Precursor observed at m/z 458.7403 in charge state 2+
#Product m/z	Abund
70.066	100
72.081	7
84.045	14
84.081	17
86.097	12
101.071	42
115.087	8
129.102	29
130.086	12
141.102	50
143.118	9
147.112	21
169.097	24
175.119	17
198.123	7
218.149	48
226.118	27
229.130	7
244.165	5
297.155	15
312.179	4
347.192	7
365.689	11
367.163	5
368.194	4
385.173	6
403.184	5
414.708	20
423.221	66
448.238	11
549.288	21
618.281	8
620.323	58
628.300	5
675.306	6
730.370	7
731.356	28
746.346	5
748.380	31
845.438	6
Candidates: {"APQATTEAK": "99%"}
PTMs: none
Theoretical neutral mass: 915.4662 Da
Error: -0.1 ppm
Share of listed intensity explained: 87%
Backbone bonds with an ion: 8 of 8
Protein's organism: Macaca mulatta
Residues whose order the peaks leave open: none
Peaks accounted for:
m/z 70.066: imm(P)
m/z 84.045: imm(E-H2O)
m/z 84.081: imm(K-NH3)
m/z 101.071: imm(Q)
m/z 129.102: y1-H2O
m/z 130.086: y1-NH3
m/z 141.102: a2
m/z 147.112: y1
m/z 169.097: b2
m/z 198.123: int PQ-CO
m/z 218.149: y2
m/z 226.118: int PQ
m/z 297.155: b3
m/z 347.192: y3
m/z 365.689: y7-H2O++
m/z 368.194: b4
m/z 403.184: int ATTE
m/z 414.708: y8-NH3++
m/z 423.221: y8++
m/z 448.238: y4
m/z 549.288: y5
m/z 620.323: y6
m/z 730.370: y7-H2O
m/z 731.356: y7-NH3
m/z 748.380: y7
m/z 845.438: y8

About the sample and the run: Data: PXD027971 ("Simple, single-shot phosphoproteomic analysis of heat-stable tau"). Organisms in this study: Macaca mulatta and Rattus norvegicus. Recorded for this sample: material: dorsolateral prefrontal cortex; time: 19.5 years of age; age group: aged, low tau phosphorylation; extract: heat-stable fraction, total lysate (unenriched). The digesting enzyme was trypsin. The instrument was Q Exactive.